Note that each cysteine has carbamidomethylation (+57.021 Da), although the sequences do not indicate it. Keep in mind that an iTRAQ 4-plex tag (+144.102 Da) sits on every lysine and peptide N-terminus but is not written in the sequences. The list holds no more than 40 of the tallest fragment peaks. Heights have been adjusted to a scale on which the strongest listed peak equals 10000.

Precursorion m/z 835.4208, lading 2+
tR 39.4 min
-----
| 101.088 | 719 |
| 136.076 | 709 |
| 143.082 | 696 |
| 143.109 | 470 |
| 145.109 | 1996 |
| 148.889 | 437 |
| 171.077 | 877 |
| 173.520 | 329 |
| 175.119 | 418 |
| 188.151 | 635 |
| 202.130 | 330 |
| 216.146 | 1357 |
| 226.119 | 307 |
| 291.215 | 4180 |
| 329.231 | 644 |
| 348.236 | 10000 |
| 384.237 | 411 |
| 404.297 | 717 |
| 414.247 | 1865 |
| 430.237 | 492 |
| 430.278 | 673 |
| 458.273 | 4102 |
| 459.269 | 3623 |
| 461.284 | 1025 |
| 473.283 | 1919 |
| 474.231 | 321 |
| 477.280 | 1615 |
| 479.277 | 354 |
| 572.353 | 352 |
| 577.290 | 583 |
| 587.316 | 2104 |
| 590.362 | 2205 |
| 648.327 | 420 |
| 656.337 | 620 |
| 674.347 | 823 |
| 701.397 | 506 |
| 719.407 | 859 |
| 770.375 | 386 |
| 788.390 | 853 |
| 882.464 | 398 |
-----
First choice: ALEESNYELEGK
P(correct): 0.90
Not ruled out: none close
Modified residues: only the fixed ones
Mass error: -10.8 ppm
Backbone bonds with an ion: 11 of 11
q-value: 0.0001
Protein's organism: Homo sapiens
Neutral mass: 1668.827 Da
Order not shown by the fragments: none
Annotation: 291.215 -> y1; 348.236 -> y2; 477.280 -> y3; 590.362 -> y4; 719.407 -> y5; 882.464 -> y6; 216.146 -> b1; 329.231 -> b2; 458.273 -> b3; 587.316 -> b4; 674.347 -> b5; 788.390 -> b6; 459.269 -> y3-H2O; 572.353 -> y4-H2O; 701.397 -> y5-H2O; 656.337 -> b5-H2O; 770.375 -> b6-H2O; 188.151 -> a1; 430.278 -> a3; 136.076 -> Y immonium; 145.109 -> cleaved tag

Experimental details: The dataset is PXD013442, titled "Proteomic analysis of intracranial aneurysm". organism=Homo sapiens. Recorded for this sample: material: brain vessel tissue; groups in itraq mix: control and three intracranial aneurysm subgroups (pooled). The digestion used trypsin. Which instrument and fragmentation? LTQ Orbitrap and HCD.